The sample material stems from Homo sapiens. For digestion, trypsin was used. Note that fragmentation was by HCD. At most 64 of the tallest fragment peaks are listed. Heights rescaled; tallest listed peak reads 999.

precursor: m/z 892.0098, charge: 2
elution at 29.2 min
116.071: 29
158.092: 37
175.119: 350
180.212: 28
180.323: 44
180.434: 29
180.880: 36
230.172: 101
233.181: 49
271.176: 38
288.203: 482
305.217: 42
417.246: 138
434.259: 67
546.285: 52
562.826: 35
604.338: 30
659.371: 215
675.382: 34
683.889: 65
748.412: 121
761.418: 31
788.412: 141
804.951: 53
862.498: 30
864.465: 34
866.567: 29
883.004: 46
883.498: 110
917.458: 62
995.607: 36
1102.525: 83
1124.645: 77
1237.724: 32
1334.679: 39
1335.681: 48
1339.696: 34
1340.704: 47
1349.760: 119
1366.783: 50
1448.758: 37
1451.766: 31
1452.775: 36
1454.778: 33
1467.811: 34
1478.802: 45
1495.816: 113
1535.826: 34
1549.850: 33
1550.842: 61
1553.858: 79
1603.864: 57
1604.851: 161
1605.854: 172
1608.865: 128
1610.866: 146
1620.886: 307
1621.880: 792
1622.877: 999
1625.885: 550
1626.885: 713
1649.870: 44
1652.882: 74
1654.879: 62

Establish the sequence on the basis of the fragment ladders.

Precursor m/z = 892.0098, charge = 2+, neutral mass = 1782.005 Da.

Series: y; read from: C-terminus; start: water plus a proton (19.018):
y1 175.119: +156.101 = R
y2 288.203: +113.084 = L/I
y3 417.246: +129.043 = E
y4 546.285: +129.039 = E
y5 659.371: +113.086 = L/I
y6 788.412: +129.041 = E
y7 917.458: +129.046 = E
y8 1349.760: +432.302 = K(+304.21)
Delta mass, final y ion to intact peptide (MH+): 433.25 = E with the terminal +304.21

b series | from N-terminus | start H+ (1.007):
b1 434.259: +433.252 = E with the terminal +304.21
b2 866.567: +432.308 = K(+304.21)
b3 995.607: +129.040 = E
b4 1124.645: +129.038 = E
b5 1237.724: +113.079 = L/I
b6 1366.783: +129.059 = E
b7 1495.816: +129.033 = E
Gap between the last b ion and the whole peptide (MH+, less water): 269.19 = a gap that may be L/I + R (this step gives no order)

Answer: the peptide is [+304.2071]-EK[+304.2071]EELEEIR, with calculated mass 1782.002 Da. Telling L from I takes more than these masses.

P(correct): 99%
Fragment matches:
- y1, 175.119
- y2, 288.203
- y3, 417.246
- y4, 546.285
- y5, 659.371
- y6, 788.412
- y7, 917.458
- y8, 1349.760
- y8++, 675.382
- b1, 434.259
- b2, 866.567
- b3, 995.607
- b4, 1124.645
- b4++, 562.826
- b5, 1237.724
- b6, 1366.783
- b6++, 683.889
- b7, 1495.816
- b7++, 748.412
- b8++, 804.951
- y1-NH3, 158.092
- y2-NH3, 271.176
- b7-NH3, 1478.802
- a7, 1467.811
- precursor-H2O++, 883.004
- precursor-NH3++, 883.498
- cleaved tag, 305.217